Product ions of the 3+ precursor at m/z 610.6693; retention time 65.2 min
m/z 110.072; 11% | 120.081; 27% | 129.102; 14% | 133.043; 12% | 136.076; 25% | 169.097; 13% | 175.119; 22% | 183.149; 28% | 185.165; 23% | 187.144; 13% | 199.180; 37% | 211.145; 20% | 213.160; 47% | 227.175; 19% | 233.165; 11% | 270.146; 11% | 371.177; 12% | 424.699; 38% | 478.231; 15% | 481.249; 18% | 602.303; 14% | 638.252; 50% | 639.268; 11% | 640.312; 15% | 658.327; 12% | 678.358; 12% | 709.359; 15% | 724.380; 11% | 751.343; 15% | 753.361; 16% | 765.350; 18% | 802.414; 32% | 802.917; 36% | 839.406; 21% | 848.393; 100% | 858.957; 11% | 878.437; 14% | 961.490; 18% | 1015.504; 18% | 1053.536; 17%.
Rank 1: ILSFLQLHLYGDASPR (very likely)
Chemical formula: C85H132N22O23
Theoretical neutral mass: 1828.9836 Da
Mass error: +1.4 ppm
Share of listed intensity explained: 31%
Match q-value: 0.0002
Residues the ladder does not order: S3-L7, Y10-P15
Matched peaks: {"110.072": "imm H", "120.081": "imm F", "136.076": "imm Y", "175.119": "y1", "199.180": "a2", "227.175": "b2", "765.350": "y7", "802.414": "y14^2", "802.917": "y14^2 M+1", "858.957": "y15^2", "878.437": "y8", "1015.504": "y9"}

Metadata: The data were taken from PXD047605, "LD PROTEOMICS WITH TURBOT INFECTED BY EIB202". Source species: Scophthalmus maximus. Sample conditions: material: liver lipid droplets; time: 48 hours post-injection; treatment: PBS injection (control). Enzymatic digestion was performed using trypsin. Run on Q Exactive HF, fragmented with HCD.